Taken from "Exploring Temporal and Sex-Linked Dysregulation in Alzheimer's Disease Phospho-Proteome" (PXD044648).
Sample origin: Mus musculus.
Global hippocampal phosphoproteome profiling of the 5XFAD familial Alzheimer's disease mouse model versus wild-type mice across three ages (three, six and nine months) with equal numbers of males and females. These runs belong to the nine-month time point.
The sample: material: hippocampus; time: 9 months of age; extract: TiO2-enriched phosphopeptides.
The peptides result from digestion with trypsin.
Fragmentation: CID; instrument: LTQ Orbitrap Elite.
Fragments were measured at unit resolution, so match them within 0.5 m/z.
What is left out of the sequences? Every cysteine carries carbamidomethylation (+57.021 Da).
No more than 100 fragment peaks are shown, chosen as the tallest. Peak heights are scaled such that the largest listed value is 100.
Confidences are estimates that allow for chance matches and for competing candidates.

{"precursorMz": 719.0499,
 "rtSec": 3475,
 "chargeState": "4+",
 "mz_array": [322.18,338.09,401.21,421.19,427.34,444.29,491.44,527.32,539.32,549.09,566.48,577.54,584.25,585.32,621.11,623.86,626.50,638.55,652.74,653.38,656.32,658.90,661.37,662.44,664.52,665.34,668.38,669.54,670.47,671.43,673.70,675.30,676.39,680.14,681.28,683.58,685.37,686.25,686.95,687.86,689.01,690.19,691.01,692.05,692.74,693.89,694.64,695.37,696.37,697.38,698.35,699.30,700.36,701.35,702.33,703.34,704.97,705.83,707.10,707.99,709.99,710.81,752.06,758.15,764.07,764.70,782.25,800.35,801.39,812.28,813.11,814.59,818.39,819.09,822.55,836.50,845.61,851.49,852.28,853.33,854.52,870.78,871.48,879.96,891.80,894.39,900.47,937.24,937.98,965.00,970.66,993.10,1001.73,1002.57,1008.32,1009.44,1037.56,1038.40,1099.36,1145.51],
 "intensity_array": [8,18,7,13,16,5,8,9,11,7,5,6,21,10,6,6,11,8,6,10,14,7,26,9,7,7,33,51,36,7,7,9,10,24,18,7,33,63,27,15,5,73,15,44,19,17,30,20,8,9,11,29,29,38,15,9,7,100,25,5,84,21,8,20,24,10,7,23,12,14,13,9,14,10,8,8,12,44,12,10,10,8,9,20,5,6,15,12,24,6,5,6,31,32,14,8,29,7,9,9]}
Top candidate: RSPQGSSES[+79.9663]TSSDKEDDEATDYVFR
Confidence: low, 45%
Could also be: RS[+79.9663]PQGSSESTSSDKEDDEATDYVFR [very low, 15%]; RSPQGSSEST[+79.9663]SSDKEDDEATDYVFR [very low, 10%]; RSPQGSSESTS[+79.9663]SDKEDDEATDYVFR [very low, 10%]; something else [very low, 20%]
These differ only in where the modification sits.
Precursor neutral mass: 2872.170 Da
Peak identities, taking the likeliest candidate: 322.18 y2 | 421.19 y3 | 584.25 y4 | 585.32 y4 13C | 668.38 b18³⁺ | 692.05 b19³⁺ | 694.64 prec-H3PO4⁴⁺ | 699.30 y5 | 800.35 y6 | 801.39 y6 13C | 822.55 b15²⁺ | 851.49 b23³⁺ | 871.48 y7 | 879.96 b16²⁺ or y15-H2O²⁺ | 937.24 b17²⁺ | 1001.73 b18²⁺ | 1037.56 b19²⁺ | 1145.51 b21²⁺